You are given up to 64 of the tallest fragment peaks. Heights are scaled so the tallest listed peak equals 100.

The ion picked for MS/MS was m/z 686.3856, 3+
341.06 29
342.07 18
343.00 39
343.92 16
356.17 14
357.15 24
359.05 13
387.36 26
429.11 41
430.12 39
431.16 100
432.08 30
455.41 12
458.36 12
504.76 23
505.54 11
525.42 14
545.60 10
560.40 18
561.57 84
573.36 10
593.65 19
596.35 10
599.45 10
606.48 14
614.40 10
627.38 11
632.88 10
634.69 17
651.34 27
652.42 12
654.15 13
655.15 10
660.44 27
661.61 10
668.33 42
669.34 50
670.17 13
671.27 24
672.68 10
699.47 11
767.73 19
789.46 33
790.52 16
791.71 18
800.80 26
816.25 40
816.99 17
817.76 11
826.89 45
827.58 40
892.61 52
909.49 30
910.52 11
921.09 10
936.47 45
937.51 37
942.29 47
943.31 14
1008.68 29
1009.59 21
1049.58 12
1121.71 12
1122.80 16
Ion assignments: y(3) 387.36, y(4) 458.36, y(6) 660.44, y(7) 789.46, y(8) 936.47, y(9) 1049.58, y(9)(2+) 525.42, b(9) 909.49, b(9)(2+) 455.41, b(10) 1008.68, b(10)(2+) 504.76, b(11) 1121.71, b(11)(2+) 561.57, b(13)(2+) 699.47, b(17)(2+) 892.61, b(18)(2+) 942.29, b(16)-H2O(2+) 826.89, y(6)+i 661.61, y(7)+i 790.52, b(9)+i 910.52, b(10)+i 1009.59
Peptide call: [Carbamidomethyl]-LPVTLADAAVLFEDSALVR
Match probability: 0.30
Other possibilities: anything else 0.70
Observed mass: 2056.135 Da

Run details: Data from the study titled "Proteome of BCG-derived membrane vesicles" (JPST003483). The specimen is from Mycobacterium tuberculosis variant bovis BCG. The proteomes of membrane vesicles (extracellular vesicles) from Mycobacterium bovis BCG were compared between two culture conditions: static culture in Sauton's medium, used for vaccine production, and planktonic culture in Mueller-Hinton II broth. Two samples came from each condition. Experimental condition: strain: BCG; material: membrane vesicles; extract: SDS-PAGE in-gel tryptic digest. Peptides were generated by digestion with trypsin. MS/MS acquired on LTQ Orbitrap Velos Pro. Expect fragment mass errors of up to 0.5 m/z.